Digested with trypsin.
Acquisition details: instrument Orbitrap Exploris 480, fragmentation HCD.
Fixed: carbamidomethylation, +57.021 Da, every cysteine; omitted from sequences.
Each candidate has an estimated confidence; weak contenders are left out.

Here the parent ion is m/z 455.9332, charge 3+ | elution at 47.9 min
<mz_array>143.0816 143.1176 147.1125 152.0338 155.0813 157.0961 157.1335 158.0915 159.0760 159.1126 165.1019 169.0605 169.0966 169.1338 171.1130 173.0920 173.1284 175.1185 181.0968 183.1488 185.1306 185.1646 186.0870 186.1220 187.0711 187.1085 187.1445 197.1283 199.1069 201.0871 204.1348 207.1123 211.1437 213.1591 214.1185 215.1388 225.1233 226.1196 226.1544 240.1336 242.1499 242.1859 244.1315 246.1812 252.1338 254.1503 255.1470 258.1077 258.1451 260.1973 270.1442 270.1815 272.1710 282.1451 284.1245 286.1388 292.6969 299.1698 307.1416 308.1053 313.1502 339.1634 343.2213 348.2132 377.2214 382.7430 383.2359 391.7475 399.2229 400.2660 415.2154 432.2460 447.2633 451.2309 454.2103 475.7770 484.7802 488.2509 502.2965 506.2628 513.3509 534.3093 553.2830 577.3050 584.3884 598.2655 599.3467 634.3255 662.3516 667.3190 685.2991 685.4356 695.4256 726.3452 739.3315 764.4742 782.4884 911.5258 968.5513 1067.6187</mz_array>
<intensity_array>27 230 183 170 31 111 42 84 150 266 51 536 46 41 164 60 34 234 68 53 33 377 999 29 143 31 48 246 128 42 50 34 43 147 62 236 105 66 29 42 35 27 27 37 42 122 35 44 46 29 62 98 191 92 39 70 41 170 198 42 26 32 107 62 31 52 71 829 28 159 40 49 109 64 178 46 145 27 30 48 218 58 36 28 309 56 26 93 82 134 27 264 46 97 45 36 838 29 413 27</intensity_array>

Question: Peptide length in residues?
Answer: It has 13 residues.

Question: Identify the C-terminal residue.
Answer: The residue is arginine (R).

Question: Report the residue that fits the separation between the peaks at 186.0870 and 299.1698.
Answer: Gap of 113.0828 observed, consistent with residue mass 113.0841 for leucine or isoleucine (L/I).

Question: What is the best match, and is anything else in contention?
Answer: GQLVGEPTALKPR
P(correct): 0.99

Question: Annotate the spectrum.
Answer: 186.0870: b2; 782.4884: y7; 391.7475: y7(2+); 169.0605: b2-NH3; 968.5513: y9; 185.1646: int(LV-CO); 584.3884: y5; 685.4356: y6; 175.1185: y1; 513.3509: y4; 272.1710: y2; 299.1698: b3; 171.1130: int(PT-CO); 400.2660: y3; 159.0760: int(GE-CO); 213.1591: int(LV); 484.7802: y9(2+); 187.0711: int(GE); 199.1069: int(PT); 157.0961: int(VG); 447.2633: y8-H2O(2+); 343.2213: y6(2+); 270.1815: int(LVG); 282.1451: b3-NH3; 158.0915: a2; 383.2359: y3-NH3; 286.1388: int(VGE); 181.0968: int(PT-H2O); 270.1442: int(PTA); 173.0920: int(TA); 534.3093: y10(2+); 382.7430: y7-H2O(2+); 475.7770: y9-H2O(2+); 252.1338: int(PTA-H2O); 292.6969: y5(2+); 284.1245: int(GEP); 764.4742: y7-H2O; 242.1499: int(QL); 255.1470: y2-NH3; 155.0813: int(TA-H2O); 226.1544: int(KP); 911.5258: y8; 399.2229: int(LVGE); 1067.6187: y10; 242.1859: int(LK)

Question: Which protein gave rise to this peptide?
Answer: Carboxymethylenebutenolidase (Dienelactone hydrolase) (Rmet_2622, Q1LK27), residues 190 to 202.